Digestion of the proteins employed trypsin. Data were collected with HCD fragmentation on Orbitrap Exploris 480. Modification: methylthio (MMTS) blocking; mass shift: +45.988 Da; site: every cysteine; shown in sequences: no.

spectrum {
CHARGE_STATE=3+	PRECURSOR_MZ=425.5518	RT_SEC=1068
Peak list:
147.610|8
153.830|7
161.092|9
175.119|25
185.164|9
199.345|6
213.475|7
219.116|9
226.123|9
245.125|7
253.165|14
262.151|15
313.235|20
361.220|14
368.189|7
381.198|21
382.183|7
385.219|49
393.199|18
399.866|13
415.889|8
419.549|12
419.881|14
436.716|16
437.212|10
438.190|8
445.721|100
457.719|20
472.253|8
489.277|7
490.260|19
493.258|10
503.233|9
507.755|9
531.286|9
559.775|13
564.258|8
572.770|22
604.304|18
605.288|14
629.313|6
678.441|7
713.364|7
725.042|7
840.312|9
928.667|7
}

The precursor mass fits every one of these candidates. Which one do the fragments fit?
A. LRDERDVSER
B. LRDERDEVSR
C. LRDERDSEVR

B, that is, LRDERDEVSR. Matching b and y ions: 8 for A, 11 for B and 9 for C.

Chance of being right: 99%
Fragment assignments:
  175.12 y1 +R
  262.15 y2 +S
  361.22 y3 +V
  490.26 y4 +E
  605.29 y5 +D
  381.20 y6++ +R
  445.72 y7++ +E
  503.23 y8++ +D
  385.22 b3 +LRD
  393.20 b6++ +ERD
  457.72 b7++ +E
  245.13 y2-NH3
  472.25 y4-H2O
  436.72 y7-H2O++
  572.77 y9-NH3++
  253.17 b2-NH3
  368.19 b3-NH3
  419.55 p-H2O+++
  419.88 p-NH3+++